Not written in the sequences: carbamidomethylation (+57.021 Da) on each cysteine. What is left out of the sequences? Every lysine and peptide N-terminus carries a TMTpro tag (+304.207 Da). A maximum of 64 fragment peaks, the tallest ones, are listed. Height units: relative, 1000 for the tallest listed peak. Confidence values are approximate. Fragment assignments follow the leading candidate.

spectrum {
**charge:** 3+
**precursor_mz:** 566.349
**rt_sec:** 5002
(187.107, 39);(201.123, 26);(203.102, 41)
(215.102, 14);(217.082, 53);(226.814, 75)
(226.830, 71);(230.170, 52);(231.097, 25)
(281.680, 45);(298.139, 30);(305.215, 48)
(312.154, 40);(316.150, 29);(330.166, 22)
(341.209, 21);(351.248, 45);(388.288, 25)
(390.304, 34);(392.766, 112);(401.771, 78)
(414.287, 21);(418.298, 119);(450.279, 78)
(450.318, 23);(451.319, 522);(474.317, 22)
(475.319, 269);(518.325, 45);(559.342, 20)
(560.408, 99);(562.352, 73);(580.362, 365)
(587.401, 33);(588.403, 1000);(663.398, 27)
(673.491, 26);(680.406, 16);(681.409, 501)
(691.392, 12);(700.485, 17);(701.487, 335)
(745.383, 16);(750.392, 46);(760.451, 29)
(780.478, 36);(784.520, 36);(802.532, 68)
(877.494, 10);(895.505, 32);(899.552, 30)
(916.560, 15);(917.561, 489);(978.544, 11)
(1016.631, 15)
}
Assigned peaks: 451.32 -> y_1 +K | 580.36 -> y_2 +E | 681.41 -> y_3 +T | 341.21 -> y_3++ | 780.48 -> y_4 +V | 895.51 -> y_5 +D | 418.30 -> b_1 +L | 475.32 -> b_2 +G | 588.40 -> b_3 +L | 701.49 -> b_4 +L | 802.53 -> b_5 +T | 917.56 -> b_6 +D | 1016.63 -> b_7 +V | 562.35 -> y_2-H2O | 281.68 -> y_2-H2O++ | 663.40 -> y_3-H2O | 877.49 -> y_5-H2O | 978.54 -> y_6-H2O | 784.52 -> b_5-H2O | 899.55 -> b_6-H2O | 390.30 -> a_1 | 560.41 -> a_3 | 673.49 -> a_4 | 187.11 -> DV-CO internal | 201.12 -> VT internal | 203.10 -> TE-CO internal | 215.10 -> DV internal | 217.08 -> TD internal | 231.10 -> TE internal | 298.14 -> TDV-H2O internal | 312.15 -> LTD-H2O internal | 316.15 -> TDV internal | 330.17 -> LTD internal | 305.22 -> tag ion
Best candidate: LGLLTDVTEK
ID confidence: firm
Alternatives: none close
Elemental formula: C64[13C]14H135N13[15N]4O23
Theoretical neutral mass: 1696.0268 Da
Intensity explained: 84%
Cleavages seen: 9 of 9
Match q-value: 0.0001
From protein: HTH cro/C1-type domain-containing protein (Bd1885, Q6MLW8)
Residues: 141-150
Taxon: Bdellovibrio bacteriovorus
Observed mass: 1696.025 Da
Order not shown by the fragments: none

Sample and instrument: Species sampled: Bdellovibrio bacteriovorus HD100. Recorded for this sample: strain: HD100 and K-12 MG1655; material: cell pellet; genotype: wild type; medium: Ca/HEPES buffer. Protein digestion was performed with trypsin. Instrument | Orbitrap Fusion Lumos.